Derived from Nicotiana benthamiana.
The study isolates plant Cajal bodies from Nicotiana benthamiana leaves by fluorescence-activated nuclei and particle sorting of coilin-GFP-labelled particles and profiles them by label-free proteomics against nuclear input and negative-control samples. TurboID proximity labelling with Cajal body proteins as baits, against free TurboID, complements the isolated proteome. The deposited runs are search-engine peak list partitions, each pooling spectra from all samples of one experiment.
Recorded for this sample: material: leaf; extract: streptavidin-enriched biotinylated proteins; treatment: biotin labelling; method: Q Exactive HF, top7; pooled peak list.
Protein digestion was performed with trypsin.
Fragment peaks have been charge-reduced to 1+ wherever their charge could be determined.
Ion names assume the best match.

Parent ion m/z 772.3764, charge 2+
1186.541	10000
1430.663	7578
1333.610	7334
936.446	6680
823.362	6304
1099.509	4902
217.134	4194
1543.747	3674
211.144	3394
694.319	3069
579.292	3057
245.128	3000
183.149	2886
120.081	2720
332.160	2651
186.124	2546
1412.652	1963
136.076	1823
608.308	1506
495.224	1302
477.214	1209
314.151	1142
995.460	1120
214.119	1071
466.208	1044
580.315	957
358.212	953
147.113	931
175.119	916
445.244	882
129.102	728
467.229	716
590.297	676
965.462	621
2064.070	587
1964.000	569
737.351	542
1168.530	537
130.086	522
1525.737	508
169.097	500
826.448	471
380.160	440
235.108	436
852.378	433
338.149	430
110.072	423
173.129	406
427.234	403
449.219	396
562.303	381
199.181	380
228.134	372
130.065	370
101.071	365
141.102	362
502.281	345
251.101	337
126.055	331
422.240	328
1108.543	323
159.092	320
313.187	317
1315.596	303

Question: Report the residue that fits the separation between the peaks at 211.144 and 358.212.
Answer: The match is phenylalanine (F): gap 147.068, residue mass 147.068.

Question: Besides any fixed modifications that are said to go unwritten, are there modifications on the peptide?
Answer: Yes (dioxidation on M11).

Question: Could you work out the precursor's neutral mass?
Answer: With 1.00728 as the proton mass, (m/z − 1.00728) × 2 = 1542.738 Da.

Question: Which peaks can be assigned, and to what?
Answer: [(175.12, "y1"), (338.15, "y2"), (466.21, "y3"), (579.29, "y4"), (694.32, "y5"), (823.36, "y6"), (936.45, "y7"), (1099.51, "y8"), (1186.54, "y9"), (1333.61, "y10"), (1430.66, "y11"), (211.14, "b2"), (358.21, "b3"), (445.24, "b4"), (608.31, "b5"), (965.46, "b8"), (1168.53, "y9-H2O"), (1315.60, "y10-H2O"), (1412.65, "y11-H2O"), (427.23, "b4-H2O"), (590.30, "b5-H2O"), (183.15, "a2"), (580.32, "a5"), (1543.75, "p"), (217.13, "int(PF-CO)"), (235.11, "int(FS)"), (245.13, "int(PF)"), (251.10, "int(SY)"), (314.15, "int(PFS-H2O)"), (332.16, "int(PFS)"), (495.22, "int(PFSY)"), (737.35, "int(PFSYLE)"), (101.07, "immonium Q"), (120.08, "immonium F"), (136.08, "immonium Y")]

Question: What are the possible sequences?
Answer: IPFSYLEDIQM[Dioxidation]R - 90%

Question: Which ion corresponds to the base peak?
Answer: Identity of m/z 1186.541: y9 - the last 9 residues (SYLEDIQMR), charge 1+.

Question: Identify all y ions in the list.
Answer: y1, y2, y3, y4, y5, y6, y7, y8, y9, y10 and y11.

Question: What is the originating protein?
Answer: Vesicle-associated membrane protein 714 isoform X1 (LOC104237012, A0A1U7XR09, Nicotiana sylvestris), residues 75 to 86; the same sequence is also encoded elsewhere (other genes: 2).

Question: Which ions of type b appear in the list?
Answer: b2, b3, b4, b5 and b8.